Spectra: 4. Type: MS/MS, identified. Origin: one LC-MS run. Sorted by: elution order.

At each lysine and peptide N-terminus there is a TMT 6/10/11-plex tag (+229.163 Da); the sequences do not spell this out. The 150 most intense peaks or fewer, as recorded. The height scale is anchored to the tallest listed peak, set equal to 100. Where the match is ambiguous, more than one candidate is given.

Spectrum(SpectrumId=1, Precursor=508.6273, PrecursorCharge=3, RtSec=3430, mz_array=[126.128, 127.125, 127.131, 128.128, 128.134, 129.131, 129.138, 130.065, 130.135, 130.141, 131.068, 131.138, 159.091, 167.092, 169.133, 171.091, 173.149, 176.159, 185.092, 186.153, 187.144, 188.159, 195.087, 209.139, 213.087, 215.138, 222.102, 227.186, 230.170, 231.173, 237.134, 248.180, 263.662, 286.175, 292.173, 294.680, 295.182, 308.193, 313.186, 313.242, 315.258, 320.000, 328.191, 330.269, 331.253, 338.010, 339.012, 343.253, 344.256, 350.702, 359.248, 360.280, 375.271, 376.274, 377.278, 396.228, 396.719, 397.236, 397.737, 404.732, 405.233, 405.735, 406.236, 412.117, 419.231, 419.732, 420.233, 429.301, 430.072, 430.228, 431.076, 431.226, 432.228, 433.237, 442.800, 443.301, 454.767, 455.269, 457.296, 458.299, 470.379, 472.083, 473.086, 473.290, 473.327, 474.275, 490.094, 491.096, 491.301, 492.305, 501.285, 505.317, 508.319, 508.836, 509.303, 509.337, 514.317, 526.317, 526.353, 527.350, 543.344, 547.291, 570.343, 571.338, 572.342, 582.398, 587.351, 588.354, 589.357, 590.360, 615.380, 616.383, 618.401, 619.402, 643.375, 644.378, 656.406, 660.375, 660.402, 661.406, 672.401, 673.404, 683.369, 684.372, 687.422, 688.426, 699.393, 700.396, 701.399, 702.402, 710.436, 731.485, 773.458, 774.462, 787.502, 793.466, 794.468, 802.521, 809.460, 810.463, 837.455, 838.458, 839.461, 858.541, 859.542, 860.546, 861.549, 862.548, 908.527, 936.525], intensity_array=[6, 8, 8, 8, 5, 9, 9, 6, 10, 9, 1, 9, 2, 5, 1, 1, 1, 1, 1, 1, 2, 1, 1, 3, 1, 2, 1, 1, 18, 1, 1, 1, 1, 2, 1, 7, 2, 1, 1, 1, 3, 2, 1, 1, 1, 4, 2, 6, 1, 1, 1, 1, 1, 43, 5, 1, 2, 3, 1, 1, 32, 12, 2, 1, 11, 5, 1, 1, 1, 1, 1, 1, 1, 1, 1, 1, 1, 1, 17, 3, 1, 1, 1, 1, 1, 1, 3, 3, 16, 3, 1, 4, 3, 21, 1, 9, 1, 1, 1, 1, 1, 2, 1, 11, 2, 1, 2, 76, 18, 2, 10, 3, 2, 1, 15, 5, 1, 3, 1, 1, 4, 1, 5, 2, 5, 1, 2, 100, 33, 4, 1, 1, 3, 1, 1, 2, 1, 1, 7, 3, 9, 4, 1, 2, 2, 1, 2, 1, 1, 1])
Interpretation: LNWGHVPDK, probability 0.99
Identified fragments: 376.274 (y1 +K), 491.301 (y2 +D), 588.354 (y3 +P), 294.680 (y3++), 687.422 (y4 +V), 343.253 (b1 +L), 457.296 (b2 +N), 643.375 (b3 +W), 700.396 (b4 +G), 837.455 (b5 +H), 419.231 (b5++), 936.525 (b6 +V), 359.248 (y1-NH3), 473.290 (y2-H2O), 474.275 (y2-NH3), 570.343 (y3-H2O), 683.369 (b4-NH3), 315.258 (a1), 429.301 (a2), 615.380 (a3), 672.401 (a4), 809.460 (a5), 908.527 (a6), 167.092 (internal GH-CO), 185.092 (internal PD-CO), 195.087 (internal GH), 209.139 (internal HV-CO), 213.087 (internal PD), 237.134 (internal HV), 159.091 (imm W), 230.170 (cleaved tag), 126.128 (reporter), 127.125 (reporter), 127.131 (reporter), 128.128 (reporter), 128.134 (reporter), 129.131 (reporter), 129.138 (reporter), 130.135 (reporter), 130.141 (reporter), 131.138 (reporter), 231.173 (cleaved tag isotope), 295.182 (y3++ isotope), 344.256 (b1 isotope), 377.278 (y1 isotope), 419.732 (b5++ isotope), 420.233 (b5++ 2nd isotope), 458.299 (b2 isotope), 492.305 (y2 isotope), 589.357 (y3 isotope), 590.360 (y3 2nd isotope), 616.383 (a3 isotope), 644.378 (b3 isotope), 673.404 (a4 isotope), 684.372 (b4-NH3 isotope), 688.426 (y4 isotope), 701.399 (b4 isotope), 702.402 (b4 2nd isotope), 810.463 (a5 isotope), 838.458 (b5 isotope), 839.461 (b5 2nd isotope)

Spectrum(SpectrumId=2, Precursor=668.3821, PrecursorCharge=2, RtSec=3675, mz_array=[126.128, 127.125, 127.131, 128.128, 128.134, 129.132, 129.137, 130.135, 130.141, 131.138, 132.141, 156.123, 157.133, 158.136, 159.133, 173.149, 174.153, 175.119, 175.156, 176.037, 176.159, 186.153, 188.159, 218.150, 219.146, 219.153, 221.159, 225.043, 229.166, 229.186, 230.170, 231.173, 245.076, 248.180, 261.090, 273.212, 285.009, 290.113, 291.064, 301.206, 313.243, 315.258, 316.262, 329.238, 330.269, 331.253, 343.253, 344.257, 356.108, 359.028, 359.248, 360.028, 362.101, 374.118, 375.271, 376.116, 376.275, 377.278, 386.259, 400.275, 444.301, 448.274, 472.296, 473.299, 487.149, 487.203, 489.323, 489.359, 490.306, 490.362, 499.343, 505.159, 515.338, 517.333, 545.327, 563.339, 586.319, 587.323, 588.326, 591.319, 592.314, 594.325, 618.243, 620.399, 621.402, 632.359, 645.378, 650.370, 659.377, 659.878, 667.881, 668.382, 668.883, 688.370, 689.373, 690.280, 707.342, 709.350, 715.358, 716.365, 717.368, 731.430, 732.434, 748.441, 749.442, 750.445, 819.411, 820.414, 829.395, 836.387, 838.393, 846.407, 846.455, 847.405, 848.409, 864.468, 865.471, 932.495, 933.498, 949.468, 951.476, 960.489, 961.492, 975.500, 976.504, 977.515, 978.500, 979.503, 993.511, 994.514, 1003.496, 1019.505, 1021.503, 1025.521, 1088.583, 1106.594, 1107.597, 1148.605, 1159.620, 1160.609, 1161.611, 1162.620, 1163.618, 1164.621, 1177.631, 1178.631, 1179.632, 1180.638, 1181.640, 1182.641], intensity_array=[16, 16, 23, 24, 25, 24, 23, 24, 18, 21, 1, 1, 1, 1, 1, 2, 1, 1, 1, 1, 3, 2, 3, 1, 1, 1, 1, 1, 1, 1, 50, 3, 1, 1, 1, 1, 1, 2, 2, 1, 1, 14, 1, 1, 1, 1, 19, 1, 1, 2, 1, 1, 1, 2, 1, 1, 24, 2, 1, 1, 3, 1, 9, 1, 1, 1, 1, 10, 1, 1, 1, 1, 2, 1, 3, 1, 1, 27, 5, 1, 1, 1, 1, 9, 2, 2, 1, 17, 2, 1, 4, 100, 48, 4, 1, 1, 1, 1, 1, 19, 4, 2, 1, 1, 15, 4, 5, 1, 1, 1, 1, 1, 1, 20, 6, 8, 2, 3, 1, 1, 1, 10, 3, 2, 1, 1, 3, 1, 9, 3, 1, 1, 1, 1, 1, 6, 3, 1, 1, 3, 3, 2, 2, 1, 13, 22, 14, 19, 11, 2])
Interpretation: LEDEMIK, probability 0.99
Identified fragments: 376.275 (y1 +K), 489.359 (y2 +I), 620.399 (y3 +M), 749.442 (y4 +E), 864.468 (y5 +D), 993.511 (y6 +E), 343.253 (b1 +L), 472.296 (b2 +E), 587.323 (b3 +D), 716.365 (b4 +E), 847.405 (b5 +M), 960.489 (b6 +I), 359.248 (y1-NH3), 731.430 (y4-H2O), 846.455 (y5-H2O), 975.500 (y6-H2O), 829.395 (b5-H2O), 315.258 (a1), 444.301 (a2), 688.370 (a4), 819.411 (a5), 932.495 (a6), 659.377 (precursor-H2O++), 668.382 (precursor++), 245.076 (internal ED), 261.090 (internal EM), 356.108 (internal EDE-H2O), 374.118 (internal EDE), 376.116 (internal DEM), 505.159 (internal EDEM), 230.170 (cleaved tag), 126.128 (reporter), 127.125 (reporter), 127.131 (reporter), 128.128 (reporter), 128.134 (reporter), 129.132 (reporter), 129.137 (reporter), 130.135 (reporter), 130.141 (reporter), 131.138 (reporter), 132.141 (reporter isotope), 231.173 (cleaved tag isotope), 316.262 (a1 isotope), 344.257 (b1 isotope), 377.278 (y1 isotope), 473.299 (b2 isotope), 490.362 (y2 isotope), 588.326 (b3 isotope), 621.402 (y3 isotope), 659.878 (precursor-H2O++ isotope), 668.883 (precursor++ isotope), 689.373 (a4 isotope), 717.368 (b4 isotope), 732.434 (y4-H2O isotope), 750.445 (y4 isotope), 820.414 (a5 isotope), 848.409 (b5 isotope), 865.471 (y5 isotope), 933.498 (a6 isotope), 961.492 (b6 isotope), 976.504 (y6-H2O isotope), 977.515 (y6-H2O 2nd isotope), 994.514 (y6 isotope)

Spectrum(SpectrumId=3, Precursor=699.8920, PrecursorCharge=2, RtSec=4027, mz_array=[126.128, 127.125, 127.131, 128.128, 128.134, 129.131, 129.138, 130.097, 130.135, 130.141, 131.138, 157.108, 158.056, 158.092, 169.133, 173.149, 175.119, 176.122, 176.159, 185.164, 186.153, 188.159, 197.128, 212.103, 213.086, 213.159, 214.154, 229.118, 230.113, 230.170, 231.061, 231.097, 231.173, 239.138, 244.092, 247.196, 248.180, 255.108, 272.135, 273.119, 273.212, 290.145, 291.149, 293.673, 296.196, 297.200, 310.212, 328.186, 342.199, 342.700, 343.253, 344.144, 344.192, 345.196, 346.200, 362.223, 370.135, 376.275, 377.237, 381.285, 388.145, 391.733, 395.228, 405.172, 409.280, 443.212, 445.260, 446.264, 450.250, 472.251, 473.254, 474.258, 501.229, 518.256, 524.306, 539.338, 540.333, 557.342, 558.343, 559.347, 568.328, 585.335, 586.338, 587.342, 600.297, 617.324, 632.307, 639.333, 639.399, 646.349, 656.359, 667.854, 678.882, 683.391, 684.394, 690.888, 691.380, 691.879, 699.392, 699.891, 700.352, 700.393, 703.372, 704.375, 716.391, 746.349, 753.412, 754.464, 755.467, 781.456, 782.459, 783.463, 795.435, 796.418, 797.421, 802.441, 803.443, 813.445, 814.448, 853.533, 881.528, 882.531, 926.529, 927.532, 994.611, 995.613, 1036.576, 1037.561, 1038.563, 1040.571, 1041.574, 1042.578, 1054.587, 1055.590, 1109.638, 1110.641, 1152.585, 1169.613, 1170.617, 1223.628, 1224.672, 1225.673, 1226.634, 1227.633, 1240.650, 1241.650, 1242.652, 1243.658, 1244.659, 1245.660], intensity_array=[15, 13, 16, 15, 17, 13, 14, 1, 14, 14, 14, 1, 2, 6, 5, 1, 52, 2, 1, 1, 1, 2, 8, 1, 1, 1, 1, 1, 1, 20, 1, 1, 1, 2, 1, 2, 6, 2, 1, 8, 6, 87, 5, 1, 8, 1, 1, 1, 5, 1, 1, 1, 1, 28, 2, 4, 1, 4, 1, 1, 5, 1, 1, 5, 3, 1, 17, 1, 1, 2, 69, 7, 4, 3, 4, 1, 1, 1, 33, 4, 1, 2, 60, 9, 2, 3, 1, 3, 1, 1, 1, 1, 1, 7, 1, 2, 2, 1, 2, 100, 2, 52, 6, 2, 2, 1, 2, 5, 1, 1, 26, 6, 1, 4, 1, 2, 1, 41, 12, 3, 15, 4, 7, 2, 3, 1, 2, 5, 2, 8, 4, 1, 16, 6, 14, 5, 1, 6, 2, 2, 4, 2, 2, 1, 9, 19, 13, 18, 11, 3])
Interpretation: DQIPVVLDDR, probability 0.99
Identified fragments: 175.119 (y1 +R), 290.145 (y2 +D), 405.172 (y3 +D), 518.256 (y4 +L), 617.324 (y5 +V), 716.391 (y6 +V), 813.445 (y7 +P), 926.529 (y8 +I), 1054.587 (y9 +Q), 345.196 (b1 +D), 473.254 (b2 +Q), 586.338 (b3 +I), 683.391 (b4 +P), 782.459 (b5 +V), 881.528 (b6 +V), 994.611 (b7 +L), 1109.638 (b8 +D), 1224.672 (b9 +D), 157.108 (y1-H2O), 158.092 (y1-NH3), 272.135 (y2-H2O), 273.119 (y2-NH3), 388.145 (y3-NH3), 501.229 (y4-NH3), 600.297 (y5-NH3), 795.435 (y7-H2O), 796.418 (y7-NH3), 1036.576 (y9-H2O), 1037.561 (y9-NH3), 568.328 (b3-H2O), 445.260 (a2), 558.343 (a3), 754.464 (a5), 853.533 (a6), 690.888 (precursor-H2O++), 691.380 (precursor-NH3++), 699.891 (precursor++), 169.133 (internal PV-CO), 185.164 (internal VL-CO), 197.128 (internal PV), 213.159 (internal VL), 229.118 (internal LD), 231.061 (internal DD), 296.196 (internal PVV), 310.212 (internal IPV), 328.186 (internal VLD), 344.144 (internal LDD), 409.280 (internal IPVV), 443.212 (internal VLDD), 524.306 (internal PVVLD), 639.333 (internal PVVLDD), 230.170 (cleaved tag), 126.128 (reporter), 127.125 (reporter), 127.131 (reporter), 128.128 (reporter), 128.134 (reporter), 129.131 (reporter), 129.138 (reporter), 130.135 (reporter), 130.141 (reporter), 131.138 (reporter), 176.122 (y1 isotope), 231.173 (cleaved tag isotope), 291.149 (y2 isotope), 297.200 (internal PVV isotope), 346.200 (b1 isotope), 446.264 (a2 isotope), 474.258 (b2 isotope), 559.347 (a3 isotope), 587.342 (b3 isotope), 684.394 (b4 isotope), 691.879 (precursor-NH3++ isotope), 700.393 (precursor++ isotope), 755.467 (a5 isotope), 783.463 (b5 isotope), 797.421 (y7-NH3 isotope), 814.448 (y7 isotope), 882.531 (b6 isotope), 927.532 (y8 isotope), 995.613 (b7 isotope), 1038.563 (y9-NH3 isotope), 1055.590 (y9 isotope), 1110.641 (b8 isotope), 1225.673 (b9 isotope)

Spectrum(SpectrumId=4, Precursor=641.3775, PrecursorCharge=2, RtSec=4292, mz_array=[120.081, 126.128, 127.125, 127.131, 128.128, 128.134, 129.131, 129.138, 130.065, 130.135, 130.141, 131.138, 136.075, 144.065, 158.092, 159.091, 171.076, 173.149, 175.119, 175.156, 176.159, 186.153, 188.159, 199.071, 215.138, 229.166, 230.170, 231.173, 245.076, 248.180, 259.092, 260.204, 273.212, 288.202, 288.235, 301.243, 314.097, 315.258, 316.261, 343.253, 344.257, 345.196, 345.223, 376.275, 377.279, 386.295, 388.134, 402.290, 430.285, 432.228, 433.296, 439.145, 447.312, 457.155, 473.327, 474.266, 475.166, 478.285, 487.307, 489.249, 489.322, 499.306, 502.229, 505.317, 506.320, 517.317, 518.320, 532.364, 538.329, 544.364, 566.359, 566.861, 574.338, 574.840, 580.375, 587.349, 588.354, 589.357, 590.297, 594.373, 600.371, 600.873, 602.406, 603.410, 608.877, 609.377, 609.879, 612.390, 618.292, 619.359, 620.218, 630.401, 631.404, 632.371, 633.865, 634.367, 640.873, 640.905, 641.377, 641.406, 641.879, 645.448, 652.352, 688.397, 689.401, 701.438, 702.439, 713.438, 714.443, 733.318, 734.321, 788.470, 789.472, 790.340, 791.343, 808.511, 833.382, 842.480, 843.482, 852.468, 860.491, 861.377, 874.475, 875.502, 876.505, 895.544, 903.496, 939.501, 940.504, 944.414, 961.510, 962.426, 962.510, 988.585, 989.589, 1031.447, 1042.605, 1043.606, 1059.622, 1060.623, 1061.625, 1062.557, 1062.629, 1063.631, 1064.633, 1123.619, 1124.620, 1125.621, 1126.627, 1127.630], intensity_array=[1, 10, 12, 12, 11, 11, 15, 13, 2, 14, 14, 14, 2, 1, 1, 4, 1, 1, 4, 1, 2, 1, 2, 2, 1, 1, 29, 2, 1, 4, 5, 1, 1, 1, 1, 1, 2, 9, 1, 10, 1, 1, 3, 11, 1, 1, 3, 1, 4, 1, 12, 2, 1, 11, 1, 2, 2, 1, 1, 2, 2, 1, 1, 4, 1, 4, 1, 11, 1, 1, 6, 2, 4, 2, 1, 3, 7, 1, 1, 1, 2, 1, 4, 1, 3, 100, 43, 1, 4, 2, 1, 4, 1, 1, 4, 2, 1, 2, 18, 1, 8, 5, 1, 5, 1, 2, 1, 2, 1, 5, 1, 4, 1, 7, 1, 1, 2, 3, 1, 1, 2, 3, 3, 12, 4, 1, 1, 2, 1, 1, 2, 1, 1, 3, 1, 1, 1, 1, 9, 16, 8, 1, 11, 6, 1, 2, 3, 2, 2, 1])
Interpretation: ISSLM[+15.9949]EK, probability 0.90
Identified fragments: 376.275 (y1 +K), 505.317 (y2 +E), 652.352 (y3 +M[+15.9949]), 852.468 (y5 +SL), 939.501 (y6 +S), 343.253 (b1 +I), 430.285 (b2 +S), 517.317 (b3 +S), 630.401 (b4 +L), 487.307 (y2-H2O), 588.354 (y3-CH4SO), 701.438 (y4-CH4SO), 788.470 (y5-CH4SO), 875.502 (y6-CH4SO), 499.306 (b3-H2O), 612.390 (b4-H2O), 713.438 (b5-CH4SO), 842.480 (b6-CH4SO), 315.258 (a1), 402.290 (a2), 489.322 (a3), 602.406 (a4), 609.377 (precursor-CH4SO++), 632.371 (precursor-H2O++), 641.377 (precursor++), 230.170 (cleaved tag), 126.128 (reporter), 127.125 (reporter), 127.131 (reporter), 128.128 (reporter), 128.134 (reporter), 129.131 (reporter), 129.138 (reporter), 130.135 (reporter), 130.141 (reporter), 131.138 (reporter), 231.173 (cleaved tag isotope), 316.261 (a1 isotope), 344.257 (b1 isotope), 377.279 (y1 isotope), 506.320 (y2 isotope), 518.320 (b3 isotope), 589.357 (y3-CH4SO isotope), 603.410 (a4 isotope), 609.879 (precursor-CH4SO++ isotope), 631.404 (b4 isotope), 641.879 (precursor++ isotope), 702.439 (y4-CH4SO isotope), 714.443 (b5-CH4SO isotope), 789.472 (y5-CH4SO isotope), 843.482 (b6-CH4SO isotope), 876.505 (y6-CH4SO isotope), 940.504 (y6 isotope)

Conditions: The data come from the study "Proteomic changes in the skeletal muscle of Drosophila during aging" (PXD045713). Sampled organism(s): Drosophila melanogaster. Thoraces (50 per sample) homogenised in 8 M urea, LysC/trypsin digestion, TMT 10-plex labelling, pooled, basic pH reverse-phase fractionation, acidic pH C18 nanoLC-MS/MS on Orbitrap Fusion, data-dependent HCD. Experimental condition: run type: fraction series; strain: w1118; material: thorax (skeletal muscle), male; mixed conditions: age 1 week and 8 weeks; fraction: 5. The proteins were cleaved with trypsin. Instrument: Orbitrap Fusion; fragmentation: HCD.